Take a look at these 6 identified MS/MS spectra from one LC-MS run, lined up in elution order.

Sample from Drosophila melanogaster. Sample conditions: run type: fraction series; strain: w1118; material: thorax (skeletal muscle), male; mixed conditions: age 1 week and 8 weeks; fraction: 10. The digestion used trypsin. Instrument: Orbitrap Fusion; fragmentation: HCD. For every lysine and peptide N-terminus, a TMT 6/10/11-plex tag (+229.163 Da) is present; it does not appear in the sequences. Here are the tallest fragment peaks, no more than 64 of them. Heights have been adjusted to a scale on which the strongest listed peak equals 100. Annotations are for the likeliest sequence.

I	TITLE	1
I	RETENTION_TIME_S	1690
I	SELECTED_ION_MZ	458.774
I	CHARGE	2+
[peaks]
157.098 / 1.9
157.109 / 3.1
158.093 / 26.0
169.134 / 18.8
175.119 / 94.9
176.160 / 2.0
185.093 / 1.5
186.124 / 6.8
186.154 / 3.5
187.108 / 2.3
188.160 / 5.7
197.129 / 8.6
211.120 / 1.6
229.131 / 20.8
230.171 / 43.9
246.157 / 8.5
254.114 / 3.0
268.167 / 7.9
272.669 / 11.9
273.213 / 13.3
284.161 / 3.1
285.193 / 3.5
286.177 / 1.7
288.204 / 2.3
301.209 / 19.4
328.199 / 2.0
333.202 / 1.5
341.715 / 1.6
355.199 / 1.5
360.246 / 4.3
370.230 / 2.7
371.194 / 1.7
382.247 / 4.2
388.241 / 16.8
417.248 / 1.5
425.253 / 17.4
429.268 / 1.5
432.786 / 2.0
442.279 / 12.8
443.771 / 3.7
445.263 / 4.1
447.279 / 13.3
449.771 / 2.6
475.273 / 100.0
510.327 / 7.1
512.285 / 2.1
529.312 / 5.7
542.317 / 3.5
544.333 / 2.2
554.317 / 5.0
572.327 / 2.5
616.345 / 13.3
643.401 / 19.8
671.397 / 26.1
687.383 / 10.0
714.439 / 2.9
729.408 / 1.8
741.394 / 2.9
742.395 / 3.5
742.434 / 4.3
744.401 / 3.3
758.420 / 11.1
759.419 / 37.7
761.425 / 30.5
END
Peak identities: {"175.119": "y1", "246.157": "y2", "442.279": "y4", "529.312": "y5", "616.345": "y6", "301.209": "b1", "388.241": "b2", "475.273": "b3", "572.327": "b4", "671.397": "b5", "742.434": "b6", "157.109": "y1-H2O", "158.093": "y1-NH3", "229.131": "y2-NH3", "328.199": "y3-NH3", "425.253": "y4-NH3", "512.285": "y5-NH3", "370.230": "b2-H2O", "554.317": "b4-H2O", "273.213": "a1", "360.246": "a2", "447.279": "a3", "544.333": "a4", "643.401": "a5", "714.439": "a6", "449.771": "p-H2O²⁺", "157.098": "internal SP-CO", "169.134": "internal PV-CO", "185.093": "internal SP", "197.129": "internal PV", "268.167": "internal PVA", "284.161": "internal SPV", "355.199": "internal SPVA", "371.194": "internal SSPV", "230.171": "tag ion"}
ID: ASSPVAR [99%]
Chemical formula: C36[13C]4H70N11[15N]O12 | Species: Drosophila melanogaster | Measured neutral mass: 915.533 Da | Order not shown by the fragments: none

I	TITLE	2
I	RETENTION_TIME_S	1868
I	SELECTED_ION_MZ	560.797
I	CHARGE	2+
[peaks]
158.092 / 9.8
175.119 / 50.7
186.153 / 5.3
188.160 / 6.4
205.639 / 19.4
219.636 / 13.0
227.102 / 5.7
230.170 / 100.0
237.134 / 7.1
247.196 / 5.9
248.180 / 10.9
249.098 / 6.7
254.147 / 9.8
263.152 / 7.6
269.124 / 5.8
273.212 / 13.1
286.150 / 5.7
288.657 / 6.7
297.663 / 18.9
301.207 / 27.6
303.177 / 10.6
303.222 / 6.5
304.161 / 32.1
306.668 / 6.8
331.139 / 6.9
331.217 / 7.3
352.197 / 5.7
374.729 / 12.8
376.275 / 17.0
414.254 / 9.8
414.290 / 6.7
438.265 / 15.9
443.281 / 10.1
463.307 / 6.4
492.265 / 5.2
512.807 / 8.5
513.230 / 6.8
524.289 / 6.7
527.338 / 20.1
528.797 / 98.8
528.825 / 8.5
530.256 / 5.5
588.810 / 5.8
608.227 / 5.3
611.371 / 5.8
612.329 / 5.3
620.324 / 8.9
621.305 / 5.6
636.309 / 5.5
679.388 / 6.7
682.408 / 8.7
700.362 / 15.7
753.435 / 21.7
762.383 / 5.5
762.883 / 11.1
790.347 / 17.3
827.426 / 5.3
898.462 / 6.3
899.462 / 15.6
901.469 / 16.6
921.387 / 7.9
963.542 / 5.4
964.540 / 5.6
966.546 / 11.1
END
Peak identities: {"175.119": "y1", "304.161": "y2", "530.256": "y4", "331.217": "b1", "158.092": "y1-NH3", "286.150": "y2-H2O", "513.230": "y4-NH3", "414.254": "b2-CH4SO", "527.338": "b3-CH4SO", "753.435": "b5-CH4SO", "303.222": "a1", "528.797": "p-CH4SO²⁺", "230.170": "tag ion"}
ID: TM(ox)LPEER [90%]
Chemical formula: C44[13C]4H82N11[15N]O16S | Measured neutral mass: 1119.579 Da | Order not shown by the fragments: M2-L3, P4-E5

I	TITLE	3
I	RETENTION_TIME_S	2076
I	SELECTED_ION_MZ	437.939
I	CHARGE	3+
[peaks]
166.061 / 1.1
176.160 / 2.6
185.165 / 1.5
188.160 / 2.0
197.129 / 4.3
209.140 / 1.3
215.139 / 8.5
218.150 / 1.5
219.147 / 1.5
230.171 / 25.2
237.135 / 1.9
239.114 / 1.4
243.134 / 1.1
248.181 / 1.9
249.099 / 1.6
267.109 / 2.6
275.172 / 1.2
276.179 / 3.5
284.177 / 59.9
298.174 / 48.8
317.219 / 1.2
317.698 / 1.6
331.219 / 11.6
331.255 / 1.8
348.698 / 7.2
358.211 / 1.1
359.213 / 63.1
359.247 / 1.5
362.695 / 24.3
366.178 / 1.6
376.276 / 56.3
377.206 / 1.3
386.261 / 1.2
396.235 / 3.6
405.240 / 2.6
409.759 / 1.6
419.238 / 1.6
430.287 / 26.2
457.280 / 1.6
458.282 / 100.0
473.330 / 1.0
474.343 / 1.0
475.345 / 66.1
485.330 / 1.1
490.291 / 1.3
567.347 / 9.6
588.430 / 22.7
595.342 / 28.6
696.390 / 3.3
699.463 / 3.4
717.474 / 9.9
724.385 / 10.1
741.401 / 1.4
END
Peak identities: {"376.276": "y1", "475.345": "y2", "588.430": "y3", "717.474": "y4", "359.213": "b1", "458.282": "b2", "595.342": "b3", "298.174": "b3²⁺", "724.385": "b4", "362.695": "b4²⁺", "419.238": "b5²⁺", "359.247": "y1-NH3", "699.463": "y4-H2O", "331.219": "a1", "430.287": "a2", "567.347": "a3", "696.390": "a4", "209.140": "internal VH-CO", "215.139": "internal EI-CO", "237.135": "internal VH", "239.114": "internal HE-CO", "243.134": "internal EI", "249.099": "internal HE-H2O", "267.109": "internal HE", "366.178": "internal VHE", "230.171": "tag ion"}
ID: EVHEIVK [99%]
Chemical formula: C54[13C]8H104N12[15N]2O16 | Species: Drosophila melanogaster | Measured neutral mass: 1310.795 Da | Order not shown by the fragments: none

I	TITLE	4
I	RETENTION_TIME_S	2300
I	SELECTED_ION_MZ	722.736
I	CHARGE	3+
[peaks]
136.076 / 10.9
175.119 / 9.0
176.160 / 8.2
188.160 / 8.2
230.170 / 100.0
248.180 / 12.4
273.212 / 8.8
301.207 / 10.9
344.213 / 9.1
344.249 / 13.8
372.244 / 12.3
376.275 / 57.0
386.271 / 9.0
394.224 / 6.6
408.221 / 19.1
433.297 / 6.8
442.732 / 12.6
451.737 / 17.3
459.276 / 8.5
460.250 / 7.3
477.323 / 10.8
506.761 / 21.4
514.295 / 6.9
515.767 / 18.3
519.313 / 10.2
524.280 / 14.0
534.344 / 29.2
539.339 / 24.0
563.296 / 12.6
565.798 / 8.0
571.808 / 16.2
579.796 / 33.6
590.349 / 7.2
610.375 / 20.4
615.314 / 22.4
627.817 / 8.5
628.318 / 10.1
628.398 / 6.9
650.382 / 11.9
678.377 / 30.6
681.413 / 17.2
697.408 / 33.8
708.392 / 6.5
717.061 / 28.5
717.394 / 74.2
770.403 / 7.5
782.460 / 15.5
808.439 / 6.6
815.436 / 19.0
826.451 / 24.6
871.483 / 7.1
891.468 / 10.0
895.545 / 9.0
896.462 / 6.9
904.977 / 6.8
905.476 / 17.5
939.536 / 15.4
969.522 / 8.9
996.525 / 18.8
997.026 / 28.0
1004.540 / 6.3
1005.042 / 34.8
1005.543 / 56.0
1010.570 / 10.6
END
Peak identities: {"376.275": "y1", "539.339": "y2", "610.375": "y3", "681.413": "y4", "782.460": "y5", "895.545": "y6", "386.271": "b1", "628.398": "b3", "871.483": "b5", "514.295": "b6²⁺", "571.808": "b7²⁺", "563.296": "b7-NH3²⁺", "627.817": "b8-NH3²⁺", "770.403": "b11-NH3²⁺", "717.061": "p-NH3³⁺", "136.076": "immonium Y", "230.170": "tag ion", "628.318": "b8-NH3²⁺ isotope"}
ID: RLENERDELTAAYK [99%]
Chemical formula: C88[13C]8H158N24[15N]2O30 | Species: Drosophila melanogaster | Measured neutral mass: 2165.186 Da | Order not shown by the fragments: L2-E3, N4-E5

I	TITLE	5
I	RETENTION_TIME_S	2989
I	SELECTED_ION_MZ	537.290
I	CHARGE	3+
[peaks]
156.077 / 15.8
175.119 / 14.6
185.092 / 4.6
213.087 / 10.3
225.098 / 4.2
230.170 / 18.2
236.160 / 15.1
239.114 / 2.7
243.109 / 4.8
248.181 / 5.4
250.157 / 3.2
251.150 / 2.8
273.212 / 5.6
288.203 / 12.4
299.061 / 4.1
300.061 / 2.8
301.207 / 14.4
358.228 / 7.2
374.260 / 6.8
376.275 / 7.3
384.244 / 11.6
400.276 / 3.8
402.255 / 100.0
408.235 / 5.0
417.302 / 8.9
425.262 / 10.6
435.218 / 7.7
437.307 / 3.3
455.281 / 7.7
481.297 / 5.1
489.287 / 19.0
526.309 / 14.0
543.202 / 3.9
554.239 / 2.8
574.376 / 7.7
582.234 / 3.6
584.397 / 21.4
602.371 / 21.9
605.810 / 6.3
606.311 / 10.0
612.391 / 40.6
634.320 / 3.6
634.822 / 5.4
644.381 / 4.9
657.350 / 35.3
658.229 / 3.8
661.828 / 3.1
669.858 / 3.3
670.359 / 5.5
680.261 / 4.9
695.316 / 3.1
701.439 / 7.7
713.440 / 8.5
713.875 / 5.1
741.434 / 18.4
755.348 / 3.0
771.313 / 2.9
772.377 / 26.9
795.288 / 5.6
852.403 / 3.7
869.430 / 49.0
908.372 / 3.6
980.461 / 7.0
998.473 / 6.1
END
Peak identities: {"175.119": "y1", "288.203": "y2", "425.262": "y3", "526.309": "y4", "657.350": "y5", "772.377": "y6", "869.430": "y7", "435.218": "y7²⁺", "998.473": "y8", "301.207": "b1", "402.255": "b2", "612.391": "b4", "741.434": "b5", "661.828": "b10²⁺", "408.235": "y3-NH3", "755.348": "y6-NH3", "852.403": "y7-NH3", "980.461": "y8-H2O", "384.244": "b2-H2O", "481.297": "b3-H2O", "273.212": "a1", "374.260": "a2", "584.397": "a4", "713.440": "a5", "185.092": "internal PD-CO", "213.087": "internal PD", "239.114": "internal TH", "251.150": "internal HL", "582.234": "internal PDMTH", "695.316": "internal PDMTHL", "230.170": "tag ion"}
ID: ATPIEPDMTHLR [99%]
Chemical formula: C67[13C]4H117N18[15N]O21S | Species: Drosophila melanogaster | Measured neutral mass: 1608.848 Da | Order not shown by the fragments: P3-I4

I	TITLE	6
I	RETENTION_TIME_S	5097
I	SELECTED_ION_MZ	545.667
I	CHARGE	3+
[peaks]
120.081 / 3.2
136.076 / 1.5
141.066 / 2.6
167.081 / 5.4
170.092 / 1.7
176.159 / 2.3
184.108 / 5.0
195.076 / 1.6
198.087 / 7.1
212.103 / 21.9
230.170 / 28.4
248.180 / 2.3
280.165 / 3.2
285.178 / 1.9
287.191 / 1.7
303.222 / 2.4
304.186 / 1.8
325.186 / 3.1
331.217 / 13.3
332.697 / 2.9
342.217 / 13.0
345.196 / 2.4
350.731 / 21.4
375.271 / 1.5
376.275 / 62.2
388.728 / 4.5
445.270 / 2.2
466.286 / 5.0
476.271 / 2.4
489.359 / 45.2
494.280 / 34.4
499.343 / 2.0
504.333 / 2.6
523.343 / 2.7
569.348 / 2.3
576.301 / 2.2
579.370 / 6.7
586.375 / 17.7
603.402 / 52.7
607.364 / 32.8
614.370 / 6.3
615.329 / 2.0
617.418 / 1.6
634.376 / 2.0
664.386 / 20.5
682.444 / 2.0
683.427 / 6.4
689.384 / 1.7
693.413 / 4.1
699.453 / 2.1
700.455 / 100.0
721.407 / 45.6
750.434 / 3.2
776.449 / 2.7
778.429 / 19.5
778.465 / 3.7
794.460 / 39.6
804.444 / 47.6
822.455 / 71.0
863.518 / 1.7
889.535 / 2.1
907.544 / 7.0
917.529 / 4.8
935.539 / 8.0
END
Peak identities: {"376.275": "y1", "489.359": "y2", "603.402": "y3", "700.455": "y4", "350.731": "y4²⁺", "331.217": "b1", "494.280": "b2", "607.364": "b3", "664.386": "b4", "721.407": "b5", "822.455": "b6", "935.539": "b7", "586.375": "y3-NH3", "682.444": "y4-H2O", "683.427": "y4-NH3", "342.217": "y4-NH3²⁺", "476.271": "b2-H2O", "804.444": "b6-H2O", "917.529": "b7-H2O", "303.222": "a1", "466.286": "a2", "579.370": "a3", "693.413": "a5", "794.460": "a6", "907.544": "a7", "184.108": "internal PN-CO", "212.103": "internal PN", "325.186": "internal IPN", "136.076": "immonium Y", "230.170": "tag ion"}
ID: TYLGGTIPNLK [99%]
Chemical formula: C70[13C]8H129N15[15N]2O20 | Species: Drosophila melanogaster | Measured neutral mass: 1633.979 Da | Order not shown by the fragments: none